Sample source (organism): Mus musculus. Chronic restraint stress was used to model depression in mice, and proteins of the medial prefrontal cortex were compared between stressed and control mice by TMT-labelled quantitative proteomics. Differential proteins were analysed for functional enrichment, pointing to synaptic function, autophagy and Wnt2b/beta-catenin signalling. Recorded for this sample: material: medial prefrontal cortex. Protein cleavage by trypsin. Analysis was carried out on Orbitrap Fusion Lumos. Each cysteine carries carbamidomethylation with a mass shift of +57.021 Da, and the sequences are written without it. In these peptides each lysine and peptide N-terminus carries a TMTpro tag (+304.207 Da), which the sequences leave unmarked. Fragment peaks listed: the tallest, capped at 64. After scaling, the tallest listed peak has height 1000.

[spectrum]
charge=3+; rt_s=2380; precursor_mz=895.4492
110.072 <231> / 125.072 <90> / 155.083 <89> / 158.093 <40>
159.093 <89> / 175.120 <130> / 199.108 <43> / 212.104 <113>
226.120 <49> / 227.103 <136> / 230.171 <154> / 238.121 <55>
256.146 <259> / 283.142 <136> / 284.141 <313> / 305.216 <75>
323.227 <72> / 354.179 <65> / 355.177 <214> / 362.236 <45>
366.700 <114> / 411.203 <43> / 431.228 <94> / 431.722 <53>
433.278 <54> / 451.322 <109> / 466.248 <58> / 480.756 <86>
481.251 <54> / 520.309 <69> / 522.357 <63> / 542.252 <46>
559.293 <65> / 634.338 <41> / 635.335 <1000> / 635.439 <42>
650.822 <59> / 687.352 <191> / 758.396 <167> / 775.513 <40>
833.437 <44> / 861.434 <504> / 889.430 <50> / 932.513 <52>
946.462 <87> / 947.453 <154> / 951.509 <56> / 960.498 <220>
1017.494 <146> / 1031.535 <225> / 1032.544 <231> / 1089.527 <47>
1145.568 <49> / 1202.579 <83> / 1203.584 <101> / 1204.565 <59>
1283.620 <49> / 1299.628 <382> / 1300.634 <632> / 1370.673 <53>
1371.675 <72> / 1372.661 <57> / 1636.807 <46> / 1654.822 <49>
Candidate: GASDPEVAPWAPGGAAGMAGAGAGAGAR - secure
Formula: C108[13C]7H179N33[15N]2O37S
Calculated mass: 2683.3097 Da
Bond coverage: 19 of 27
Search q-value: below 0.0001
Protein: Mitochondrial carrier homolog 1 (Mtch1, Q791T5)
Position in protein: 2-29
Protein's organism: Mus musculus
Neutral mass: 2683.326 Da
Residues the ladder does not order: P5-E6, P9-W10, G14-A15, G20-A21, G22-A23, G24-A27
Fragment annotation:
y1 +R 175.120
y5 431.228
y7 +GA 559.293
y9 +GA 687.352
y10 +A 758.396
y11 +M 889.430
y12 +G 946.462
y13 +A 1017.494
y15 +GA 1145.568
y16 +G 1202.579
y17 +P 1299.628
y18 +A 1370.673
b1 +G 362.236
b2 +A 433.278
b3 +S 520.309
b4 +D 635.335
b6 +PE 861.434
b7 +V 960.498
b8 +A 1031.535
y1-NH3 158.093
a6 833.437
int(PG) 155.083
int(PE-CO) 199.108
int(PGG) 212.104
int(APG) 226.120
int(PE) 227.103
int(PW-CO) 256.146
int(APGG) 283.142
int(PW) 284.141
int(PGGAA) 354.179
int(APW) 355.177
int(PGGAAG) 411.203
imm. W 159.093
tag ion 305.216
b8 isotope 1032.544
y16 isotope 1203.584
y18 isotope 1371.675